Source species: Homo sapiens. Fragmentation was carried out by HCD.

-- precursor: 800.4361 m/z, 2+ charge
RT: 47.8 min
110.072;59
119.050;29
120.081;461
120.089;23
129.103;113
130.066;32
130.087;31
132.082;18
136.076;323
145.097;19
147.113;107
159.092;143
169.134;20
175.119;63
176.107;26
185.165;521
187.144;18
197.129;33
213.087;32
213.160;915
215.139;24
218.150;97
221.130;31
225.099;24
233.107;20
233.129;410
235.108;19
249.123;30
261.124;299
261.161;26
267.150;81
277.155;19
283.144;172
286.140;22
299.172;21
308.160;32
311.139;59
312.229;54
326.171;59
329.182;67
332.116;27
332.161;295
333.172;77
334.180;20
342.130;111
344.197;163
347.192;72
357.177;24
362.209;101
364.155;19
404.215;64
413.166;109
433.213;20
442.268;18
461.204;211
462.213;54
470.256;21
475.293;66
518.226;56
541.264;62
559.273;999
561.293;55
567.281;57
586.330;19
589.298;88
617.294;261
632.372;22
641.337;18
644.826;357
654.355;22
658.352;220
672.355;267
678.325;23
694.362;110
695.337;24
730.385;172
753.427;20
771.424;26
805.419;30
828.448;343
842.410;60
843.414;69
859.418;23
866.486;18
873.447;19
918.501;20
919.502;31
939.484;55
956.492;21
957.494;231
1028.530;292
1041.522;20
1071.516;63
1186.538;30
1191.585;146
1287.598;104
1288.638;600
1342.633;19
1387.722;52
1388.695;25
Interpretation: IVVPYAEGVIPDEAK (confidence 99%)
Chemical formula: C74H118N16O23
Theoretical neutral mass: 1598.8556 Da
Explained intensity: 71%
Bonds covered: 13 of 14
Protein match: Serine/arginine-rich splicing factor 11 (SRSF11, Q05519)
Protein positions: 106-120
Species: Homo sapiens
Observed mass: 1598.858 Da
Order taken from the database: I1-V2
Peak assignments: {"129.103": "y1-H2O", "130.087": "y1-NH3", "136.076": "imm(Y)", "147.113": "y1", "169.134": "internal VP-CO", "185.165": "a2", "197.129": "internal VP", "213.087": "internal PD", "213.160": "b2", "218.150": "y2", "233.129": "internal PY-CO", "235.108": "internal YA", "261.124": "internal PY", "286.140": "internal EGV", "312.229": "b3", "326.171": "internal IPD", "329.182": "y3-H2O", "332.161": "internal PYA", "342.130": "internal PDE", "347.192": "y3", "357.177": "internal AEGV", "413.166": "internal PDEA", "461.204": "internal PYAE", "462.213": "y4", "518.226": "internal PYAEG", "541.264": "y5-H2O", "559.273": "y5", "617.294": "internal PYAEGV", "644.826": "y12^2", "654.355": "y6-H2O", "672.355": "y6", "694.362": "y13^2", "753.427": "y7-H2O", "771.424": "y7", "828.448": "y8", "939.484": "y9-H2O", "957.494": "y9", "1028.530": "y10", "1191.585": "y11", "1288.638": "y12", "1387.722": "y13"}